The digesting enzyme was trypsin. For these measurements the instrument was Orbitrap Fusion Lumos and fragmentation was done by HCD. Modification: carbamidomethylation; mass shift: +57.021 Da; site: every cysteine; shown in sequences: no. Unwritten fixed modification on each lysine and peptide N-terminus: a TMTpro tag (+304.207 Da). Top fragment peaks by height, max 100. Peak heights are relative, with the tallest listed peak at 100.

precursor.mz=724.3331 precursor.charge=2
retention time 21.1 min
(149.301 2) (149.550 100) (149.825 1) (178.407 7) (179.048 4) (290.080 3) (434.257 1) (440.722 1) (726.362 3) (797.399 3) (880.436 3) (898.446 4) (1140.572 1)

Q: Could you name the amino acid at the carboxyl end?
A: C = cysteine.

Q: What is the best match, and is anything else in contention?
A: EYEATLEEC, 99%

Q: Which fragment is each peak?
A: y(1) at 179.05; b(1) at 434.26; b(3) at 726.36; b(4) at 797.40; b(5) at 898.45; b(7) at 1140.57; y(2)-18 at 290.08; b(5)-18 at 880.44

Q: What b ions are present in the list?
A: b1, b3, b4, b5 and b7.

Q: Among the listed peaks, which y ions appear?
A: y1.

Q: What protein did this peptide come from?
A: Albumin (ALB, P02769, Bos taurus), residues 375 to 383.